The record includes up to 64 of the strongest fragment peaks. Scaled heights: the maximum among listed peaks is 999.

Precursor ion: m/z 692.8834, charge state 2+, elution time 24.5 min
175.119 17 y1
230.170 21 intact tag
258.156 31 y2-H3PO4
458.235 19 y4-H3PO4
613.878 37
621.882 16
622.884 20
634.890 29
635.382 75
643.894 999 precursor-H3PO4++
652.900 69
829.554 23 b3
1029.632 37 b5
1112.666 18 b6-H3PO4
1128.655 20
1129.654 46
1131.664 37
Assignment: (+229.16)-LK(+229.16)EAET(+79.97)R
Posterior probability: 98%
Calculated mass: 1383.7529 Da
Mass error: -0.5 ppm
Bonds covered: 3 of 6
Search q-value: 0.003

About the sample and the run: Source species: Mus musculus. Sample conditions: strain: C57BL/6J; material: quadriceps muscle; extract: TiO2 phosphopeptide enrichment (acetyl-lysine flow-through); sex: female; mixed groups: young, aged, aged + Corylin, pooled reference. Digested with trypsin. For these measurements the instrument was Orbitrap Fusion Lumos.